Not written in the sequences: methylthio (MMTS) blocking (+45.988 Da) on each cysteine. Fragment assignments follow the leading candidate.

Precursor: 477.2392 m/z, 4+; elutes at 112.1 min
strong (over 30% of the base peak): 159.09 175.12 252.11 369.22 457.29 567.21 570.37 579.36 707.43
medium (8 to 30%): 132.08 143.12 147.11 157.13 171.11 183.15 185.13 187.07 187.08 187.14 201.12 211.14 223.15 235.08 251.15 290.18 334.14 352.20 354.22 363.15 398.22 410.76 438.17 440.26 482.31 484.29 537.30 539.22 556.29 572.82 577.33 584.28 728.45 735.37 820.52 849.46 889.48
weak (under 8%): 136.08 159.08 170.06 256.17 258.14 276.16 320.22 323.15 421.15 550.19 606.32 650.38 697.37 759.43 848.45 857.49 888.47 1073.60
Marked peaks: y1 at 175.12 | y4 at 457.29 | y5 at 570.37 | y6 at 707.43 | y6²⁺ at 354.22 | y7 at 820.52 | y7²⁺ at 410.76 | y8²⁺ at 484.29 | y10²⁺ at 577.33 | b2 at 252.11 | b3 at 323.15 | b4 at 438.17 | b5 at 567.21 | y4-NH3 at 440.26 | b2-NH3 at 235.08 | b4-NH3 at 421.15 | b5-NH3 at 550.19 | a5 at 539.22 | internal-IP-CO at 183.15 | internal-IP at 211.14 | internal-LH-CO at 223.15 | internal-LH at 251.15 | internal-GEF at 334.14 | internal-FLH at 398.22 | immonium W at 159.09
Candidate peptides:
- NHADEWGEFLHIPGKR (confidence 0.99)
Modifications: none; Theoretical neutral mass: 1904.9282 Da; Intensity explained: 57%; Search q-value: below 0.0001; Protein match: Dynamin-related protein DNM1 (DNM1, P54861); Taxon: Saccharomyces cerevisiae
Apparently also in the isolation window: SKYNIELPLPPR, 3+, precursor 476.27. Ions: y3 at 369.22 | y4 at 482.31 | y5 at 579.36 | b5 at 606.32 | b6 at 735.37 | b7 at 848.45

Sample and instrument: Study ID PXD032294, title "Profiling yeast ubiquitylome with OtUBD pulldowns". The sample analysed here came from Saccharomyces cerevisiae. Sample details: material: whole cell lysate, affinity pulldown eluate; medium: YPD; time: mid-exponential phase. Digestion was done with trypsin. The mass spectrometer was Q Exactive.